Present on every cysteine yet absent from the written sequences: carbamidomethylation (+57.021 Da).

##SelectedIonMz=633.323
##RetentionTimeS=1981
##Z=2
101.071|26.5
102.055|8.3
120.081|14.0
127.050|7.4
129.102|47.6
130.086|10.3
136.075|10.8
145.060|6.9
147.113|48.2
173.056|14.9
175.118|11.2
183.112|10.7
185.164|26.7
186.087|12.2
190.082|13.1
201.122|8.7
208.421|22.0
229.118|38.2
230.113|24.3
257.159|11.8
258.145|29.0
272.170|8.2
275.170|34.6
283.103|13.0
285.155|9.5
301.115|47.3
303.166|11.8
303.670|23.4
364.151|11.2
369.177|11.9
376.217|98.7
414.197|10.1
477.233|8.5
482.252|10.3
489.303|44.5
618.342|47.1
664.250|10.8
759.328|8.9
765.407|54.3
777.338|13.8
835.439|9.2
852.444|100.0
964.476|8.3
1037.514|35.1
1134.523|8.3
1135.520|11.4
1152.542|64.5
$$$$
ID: LN[+0.9840]GQSFEITQK
Assignment confidence: firm
Runners-up: nothing close
Formula: C55H88N14O20 | Theoretical neutral mass: 1264.6299 Da | Intensity explained: 80% | Bond coverage: 9 of 10 | From protein: Large ribosomal subunit protein bL9 (rplI, A0A125BZF9) | Protein positions: 72-82 | Residues the ladder does not order: G3-Q4
Fragment assignments: 147.113 y1 +K | 275.170 y2 +Q | 376.217 y3 +T | 489.303 y4 +I | 618.342 y5 +E | 765.407 y6 +F | 852.444 y7 +S | 1037.514 y9 +GQ | 1152.542 y10 +N[+0.9840] | 229.118 b2 +LN[+0.9840] | 414.197 b4 +GQ | 777.338 b7 +SFE | 129.102 y1-H2O | 130.086 y1-NH3 | 257.159 y2-H2O | 1134.523 y10-H2O | 1135.520 y10-NH3 | 759.328 b7-H2O | 201.122 a2 | 258.145 a3 | 145.060 int. N[+0.9840]G-CO | 173.056 int. N[+0.9840]G | 186.087 int. GQ | 230.113 int. TQ | 301.115 int. N[+0.9840]GQ | 364.151 int. SFE | 477.233 int. SFEI | 101.071 imm. Q | 102.055 imm. E | 120.081 imm. F

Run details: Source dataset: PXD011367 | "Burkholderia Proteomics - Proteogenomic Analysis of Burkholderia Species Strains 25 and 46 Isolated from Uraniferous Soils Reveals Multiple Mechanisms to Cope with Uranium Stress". Source species: Burkholderia sp. H5.7(2011). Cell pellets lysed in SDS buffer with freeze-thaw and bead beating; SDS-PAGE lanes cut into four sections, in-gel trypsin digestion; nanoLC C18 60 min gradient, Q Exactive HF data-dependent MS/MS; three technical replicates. Experimental condition: strain: SRS-46; genome: SAMN08567954; material: cells; treatment: untreated (no uranium); dose: 0 µM uranium; time: 1 day; medium: 4 M medium with 0.04% yeast extract. Peptides were generated by digestion with trypsin.